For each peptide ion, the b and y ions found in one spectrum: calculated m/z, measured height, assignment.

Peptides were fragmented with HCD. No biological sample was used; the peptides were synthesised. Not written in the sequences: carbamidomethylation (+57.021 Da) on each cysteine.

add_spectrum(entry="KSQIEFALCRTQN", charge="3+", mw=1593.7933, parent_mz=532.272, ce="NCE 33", peaks={133.06: (579, "y1"), 216.13: (60, "b2"), 261.12: (30, "y2"), 293.66: (70, "b5++"), 339.65: (30, "y5++"), 344.19: (80, "b3"), 362.17: (30, "y3"), 367.20: (40, "b6++"), 396.20: (110, "y6++"), 402.72: (20, "b7++"), 431.71: (20, "y7++"), 457.28: (150, "b4"), 518.27: (220, "y4"), 586.32: (509, "b5"), 617.32: (60, "b10++"), 667.85: (60, "b11++"), 678.30: (999, "y5"), 731.88: (100, "b12++"), 733.39: (450, "b6"), 791.38: (450, "y6"), 804.43: (420, "b7"), 862.42: (120, "y7"), 917.51: (40, "b8"), 1009.49: (30, "y8")})

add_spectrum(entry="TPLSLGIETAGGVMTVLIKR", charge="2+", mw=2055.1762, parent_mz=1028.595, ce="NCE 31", peaks={175.12: (421, "y1"), 199.11: (289, "b2"), 303.21: (237, "y2"), 312.19: (342, "b3"), 399.22: (605, "b4"), 416.30: (184, "y3"), 512.31: (237, "b5"), 529.38: (237, "y4"), 569.33: (473, "b6"), 623.37: (26, "y12++"), 628.45: (79, "y5"), 682.41: (342, "b7"), 687.89: (53, "y13++"), 729.50: (105, "y6"), 744.43: (26, "y14++"), 772.95: (131, "y15++"), 811.46: (289, "b8"), 829.49: (131, "y16++"), 860.54: (263, "y7"), 873.00: (237, "y17++"), 912.50: (105, "b9"), 929.55: (79, "y18++"), 959.61: (79, "y8"), 978.07: (237, "y19++"), 983.54: (105, "b10"), 1016.63: (263, "y9"), 1040.56: (53, "b11"), 1073.65: (920, "y10"), 1144.69: (526, "y11"), 1196.65: (53, "b13"), 1245.73: (710, "y12"), 1374.78: (999, "y13"), 1487.86: (210, "y14"), 1544.88: (710, "y15"), 1657.97: (131, "y16"), 1745.00: (79, "y17"), 1858.08: (26, "y18")})

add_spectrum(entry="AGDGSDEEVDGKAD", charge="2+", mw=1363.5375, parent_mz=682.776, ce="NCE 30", peaks={129.07: (340, "b2"), 205.08: (420, "y2"), 244.09: (460, "b3"), 301.11: (240, "b4"), 333.18: (200, "y3"), 390.20: (819, "y4"), 503.17: (260, "b6"), 505.23: (999, "y5"), 604.29: (619, "y6"), 616.26: (120, "b13++"), 632.22: (140, "b7"), 647.26: (170, "y13++"), 733.34: (490, "y7"), 761.26: (140, "b8"), 860.33: (170, "b9"), 862.38: (420, "y8"), 975.35: (140, "b10"), 977.41: (839, "y9"), 1064.44: (370, "y10"), 1121.46: (270, "y11")})

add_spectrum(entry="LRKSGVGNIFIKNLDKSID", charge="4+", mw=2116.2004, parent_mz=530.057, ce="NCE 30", peaks={134.04: (999, "y1"), 247.13: (230, "y2"), 270.19: (77, "b2"), 321.21: (154, "b6++"), 398.22: (230, "y10+++"), 398.29: (77, "b3"), 406.74: (230, "b8++"), 462.26: (230, "y4"), 463.28: (692, "b9++"), 466.76: (384, "y8++"), 476.62: (154, "b13+++"), 514.32: (230, "b14+++"), 536.82: (922, "b10++"), 542.34: (77, "b5"), 552.66: (154, "b15+++"), 577.28: (461, "y5"), 593.36: (615, "b11++"), 595.36: (307, "b16+++"), 596.83: (538, "y10++"), 624.37: (615, "b17+++"), 641.41: (230, "b6"), 653.37: (307, "y11++"), 657.41: (230, "b12++"), 662.06: (77, "b18+++"), 690.37: (307, "y6"), 698.43: (77, "b7"), 738.91: (384, "y13++"), 804.41: (615, "y7"), 812.47: (154, "b8"), 932.50: (230, "y8"), 1072.63: (77, "b10")})

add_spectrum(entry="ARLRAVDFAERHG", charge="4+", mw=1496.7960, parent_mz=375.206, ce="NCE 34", peaks={185.10: (20, "y3++"), 213.10: (80, "y2"), 228.15: (20, "b2"), 249.17: (50, "b4++"), 284.69: (30, "b5++"), 285.14: (20, "y5++"), 334.22: (60, "b6++"), 358.68: (20, "y6++"), 369.20: (70, "y3"), 391.74: (999, "b7++"), 429.24: (50, "b11+++"), 465.27: (90, "b8++"), 498.24: (150, "y4"), 500.79: (30, "b9++"), 565.31: (30, "b10++"), 569.28: (110, "y5"), 716.35: (10, "y6"), 831.37: (10, "y7")})